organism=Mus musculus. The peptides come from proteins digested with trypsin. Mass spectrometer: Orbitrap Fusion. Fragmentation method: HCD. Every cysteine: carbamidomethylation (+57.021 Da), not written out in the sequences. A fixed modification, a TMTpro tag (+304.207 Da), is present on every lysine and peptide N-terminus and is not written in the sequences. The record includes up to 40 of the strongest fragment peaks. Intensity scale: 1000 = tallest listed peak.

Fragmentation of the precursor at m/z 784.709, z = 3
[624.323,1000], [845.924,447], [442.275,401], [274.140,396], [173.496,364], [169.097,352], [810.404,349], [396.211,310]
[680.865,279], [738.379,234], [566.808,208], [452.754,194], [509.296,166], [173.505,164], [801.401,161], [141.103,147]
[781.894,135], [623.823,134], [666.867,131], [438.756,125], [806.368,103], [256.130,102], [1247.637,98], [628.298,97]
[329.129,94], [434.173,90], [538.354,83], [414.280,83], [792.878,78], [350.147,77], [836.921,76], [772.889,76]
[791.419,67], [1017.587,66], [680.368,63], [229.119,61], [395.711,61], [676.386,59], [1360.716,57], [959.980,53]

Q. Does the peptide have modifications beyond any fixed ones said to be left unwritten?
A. Yes. Reportable: deamidation on N10.

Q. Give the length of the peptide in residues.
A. Residue count: 19.

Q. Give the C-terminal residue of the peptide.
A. Serine (S).

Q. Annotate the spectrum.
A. 141.103: internal PA-CO, 169.097: internal PA, 229.119: internal DI, 256.130: y3-H2O, 274.140: y3, 329.129: internal CPA, 350.147: internal PHD, 396.211: b4 2+, 414.280: a1, 434.173: y4, 442.275: b1, 452.754: b5 2+, 509.296: b6 2+, 566.808: b7 2+, 624.323: b8 2+, 676.386: b3, 680.865: b9 2+, 738.379: b10 2+, 772.889: b11-H2O 2+, 781.894: b11 2+, 791.419: b4, 801.401: b12-H2O 2+, 810.404: b12 2+, 836.921: b13-H2O 2+, 845.924: b13 2+, 959.980: b15 2+, 1017.587: b6, 1247.637: b8, 1360.716: b9

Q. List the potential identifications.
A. HPHDIIDDIN[+0.9840]SGAVECPAS - 0.99

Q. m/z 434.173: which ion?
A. m/z: 434.173 | Ion: y4 | Description: the last 4 residues (CPAS), charge 1+

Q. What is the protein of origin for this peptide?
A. Large ribosomal subunit protein uL11 (Rpl12, P35979), residues 147 to 165.

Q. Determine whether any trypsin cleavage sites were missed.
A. It has none.

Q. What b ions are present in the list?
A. b1, b3, b4, b5, b6, b7, b8, b9, b10, b11, b12, b13 and b15.